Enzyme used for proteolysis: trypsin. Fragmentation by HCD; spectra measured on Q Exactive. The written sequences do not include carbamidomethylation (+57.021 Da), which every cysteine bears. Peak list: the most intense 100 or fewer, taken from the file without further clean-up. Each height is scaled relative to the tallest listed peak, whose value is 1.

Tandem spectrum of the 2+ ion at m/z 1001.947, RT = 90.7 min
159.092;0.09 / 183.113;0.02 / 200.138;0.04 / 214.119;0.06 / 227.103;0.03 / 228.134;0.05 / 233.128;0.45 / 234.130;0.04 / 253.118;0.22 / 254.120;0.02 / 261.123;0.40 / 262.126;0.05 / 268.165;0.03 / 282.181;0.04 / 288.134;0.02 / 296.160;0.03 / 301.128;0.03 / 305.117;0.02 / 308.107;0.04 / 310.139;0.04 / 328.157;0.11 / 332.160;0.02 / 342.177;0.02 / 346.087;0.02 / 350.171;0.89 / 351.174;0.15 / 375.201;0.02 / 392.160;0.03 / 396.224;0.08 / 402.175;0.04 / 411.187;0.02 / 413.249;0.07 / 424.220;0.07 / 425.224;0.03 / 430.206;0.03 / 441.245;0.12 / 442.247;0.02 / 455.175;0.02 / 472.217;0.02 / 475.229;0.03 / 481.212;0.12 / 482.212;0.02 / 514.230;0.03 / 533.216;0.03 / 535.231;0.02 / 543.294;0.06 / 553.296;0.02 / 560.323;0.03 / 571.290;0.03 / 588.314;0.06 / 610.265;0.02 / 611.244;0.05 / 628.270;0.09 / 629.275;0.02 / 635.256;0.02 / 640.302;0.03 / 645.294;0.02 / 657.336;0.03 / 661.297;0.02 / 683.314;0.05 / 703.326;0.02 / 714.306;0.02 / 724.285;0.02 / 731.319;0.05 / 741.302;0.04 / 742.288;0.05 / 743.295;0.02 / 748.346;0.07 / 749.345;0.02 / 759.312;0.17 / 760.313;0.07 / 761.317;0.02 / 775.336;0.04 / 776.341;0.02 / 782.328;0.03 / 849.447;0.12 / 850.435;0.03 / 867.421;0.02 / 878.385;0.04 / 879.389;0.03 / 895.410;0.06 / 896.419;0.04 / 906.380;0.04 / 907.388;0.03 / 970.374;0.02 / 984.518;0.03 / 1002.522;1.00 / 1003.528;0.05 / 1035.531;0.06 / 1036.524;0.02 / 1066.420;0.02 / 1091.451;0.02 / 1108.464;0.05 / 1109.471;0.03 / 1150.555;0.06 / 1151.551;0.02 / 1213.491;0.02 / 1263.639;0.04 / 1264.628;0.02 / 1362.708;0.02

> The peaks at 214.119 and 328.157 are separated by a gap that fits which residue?
The residue matching the gap of 114.038 is asparagine (N), residue mass 114.043.

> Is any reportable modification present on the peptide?
No modification to report.

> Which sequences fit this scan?
- GGVNIFCFPETWNMPYA [0.99]

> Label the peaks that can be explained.
| m/z | ion |
|---|---|
| 253.118 | y2 |
| 350.171 | y3 |
| 481.212 | y4 |
| 1108.464 | y9 |
| 214.119 | b3 |
| 328.157 | b4 |
| 441.245 | b5 |
| 588.314 | b6 |
| 748.346 | b7 |
| 895.410 | b8 |
| 332.160 | y3-H2O |
| 1091.451 | y9-NH3 |
| 424.220 | b5-NH3 |
| 571.290 | b6-NH3 |
| 731.319 | b7-NH3 |
| 878.385 | b8-NH3 |
| 413.249 | a5 |
| 867.421 | a8 |
| 375.201 | int NIF |
| 392.160 | int MPY |
| 402.175 | int TWN |
| 455.175 | int FCF |
| 514.230 | int PETW |
| 533.216 | int TWNM |
| 535.231 | int NIFC |
| 628.270 | int PETWN |
| 759.312 | int PETWNM |
| 159.092 | imm. W |
| 254.120 | y2 13C |
| 351.174 | y3 13C |
| 425.224 | b5-NH3 13C |
| 442.247 | b5 13C |
| 482.212 | y4 13C |
| 629.275 | int PETWN 13C |
| 749.345 | b7 13C |
| 760.313 | int PETWNM 13C |
| 761.317 | int PETWNM 13C2 |
| 879.389 | b8-NH3 13C |
| 896.419 | b8 13C |
| 1109.471 | y9 13C |

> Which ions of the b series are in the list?
b3, b4, b5, b6, b7 and b8.